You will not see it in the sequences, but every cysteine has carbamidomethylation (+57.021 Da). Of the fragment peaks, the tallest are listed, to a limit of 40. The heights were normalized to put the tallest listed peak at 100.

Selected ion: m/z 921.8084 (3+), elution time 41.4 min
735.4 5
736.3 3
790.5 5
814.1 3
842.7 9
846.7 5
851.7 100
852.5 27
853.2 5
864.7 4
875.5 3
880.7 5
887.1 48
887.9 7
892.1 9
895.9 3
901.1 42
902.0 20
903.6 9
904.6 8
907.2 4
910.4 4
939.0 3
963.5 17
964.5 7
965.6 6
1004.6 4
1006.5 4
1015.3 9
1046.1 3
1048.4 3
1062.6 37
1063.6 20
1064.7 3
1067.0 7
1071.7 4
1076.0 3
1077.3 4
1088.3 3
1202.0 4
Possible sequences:
* IMDYVIDIVPNNDGSLTLSDLLGGTK, 90%
Monoisotopic mass: 2762.4048 Da | Backbone bonds with an ion: 7 of 25 | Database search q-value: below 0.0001 | Protein: CooT family nickel-binding protein (B2M23_08420, A0A0U3EK72) | Location: 18-43 | Organism: Eubacterium limosum | Measured neutral mass: 2762.403 Da
Fragment annotation:
735.4 5 b6
736.3 3 b6+i
790.5 5 y8
814.1 3 ?
842.7 9 y17-H2O^2
846.7 5 ?
851.7 100 y17^2
852.5 27 ?
853.2 5 ?
864.7 4 ?
875.5 3 ?
880.7 5 ?
887.1 48 ?
887.9 7 ?
892.1 9 y18-H2O^2
895.9 3 ?
901.1 42 y18^2
902.0 20 ?
903.6 9 y9
904.6 8 ?
907.2 4 ?
910.4 4 ?
939.0 3 ?
963.5 17 b8
964.5 7 b8+i
965.6 6 ?
1004.6 4 y10
1006.5 4 ?
1015.3 9 y20^2
1046.1 3 ?
1048.4 3 ?
1062.6 37 b9
1063.6 20 b9+i
1064.7 3 ?
1067.0 7 ?
1071.7 4 y21^2
1076.0 3 ?
1077.3 4 ?
1088.3 3 ?
1202.0 4 ?

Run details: Species sampled: Eubacterium limosum. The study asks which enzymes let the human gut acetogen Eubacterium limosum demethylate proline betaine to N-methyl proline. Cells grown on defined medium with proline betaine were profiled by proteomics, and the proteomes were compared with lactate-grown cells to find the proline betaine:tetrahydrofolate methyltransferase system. Sample details: strain: ATCC 8486; material: cells; medium: defined medium with 50 mM proline betaine; treatment: growth substrate proline betaine. The digest was prepared with trypsin. Acquisition instrument: Orbitrap Fusion. Fragments were measured at unit resolution, so match them within 0.5 m/z.